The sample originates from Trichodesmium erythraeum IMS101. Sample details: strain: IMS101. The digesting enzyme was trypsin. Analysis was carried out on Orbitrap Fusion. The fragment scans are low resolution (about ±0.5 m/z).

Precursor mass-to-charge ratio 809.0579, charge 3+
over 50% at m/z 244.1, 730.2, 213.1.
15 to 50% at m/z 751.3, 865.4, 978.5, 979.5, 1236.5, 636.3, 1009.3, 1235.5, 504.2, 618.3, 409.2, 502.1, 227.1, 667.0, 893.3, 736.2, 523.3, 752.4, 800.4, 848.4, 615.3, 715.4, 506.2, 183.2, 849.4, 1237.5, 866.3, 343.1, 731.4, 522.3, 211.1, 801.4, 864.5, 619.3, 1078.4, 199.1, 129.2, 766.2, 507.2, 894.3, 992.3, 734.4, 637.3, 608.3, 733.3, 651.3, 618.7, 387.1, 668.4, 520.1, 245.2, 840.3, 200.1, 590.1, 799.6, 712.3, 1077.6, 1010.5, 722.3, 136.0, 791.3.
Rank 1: IPPTINLDNPDPEC(cam)DLDYVPK [almost certain]
Calculated monoisotopic mass: 2424.1519 Da; Share of listed intensity explained: 40%; Bond coverage: 13 of 20; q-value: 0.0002; From protein: 3-oxoacyl-[acyl-carrier-protein] synthase 2 (Tery_0451, Q119B4); Residues: 366-386; Species: Trichodesmium erythraeum; Neutral mass: 2424.152 Da
Marked peaks: {"244.1": "y2", "343.1": "y3", "506.2": "y4", "734.4": "y6", "849.4": "y7", "1009.3": "y8", "1235.5": "y10", "618.3": "y10^2", "211.1": "b2", "409.2": "b4", "522.3": "b5", "636.3": "b6", "864.5": "b8", "978.5": "b9", "227.1": "y2-NH3", "992.3": "y8-NH3", "715.4": "y12-H2O^2", "504.2": "b5-H2O", "183.2": "a2", "608.3": "a6", "136.0": "imm Y", "637.3": "b6+i", "1010.5": "y8+i"}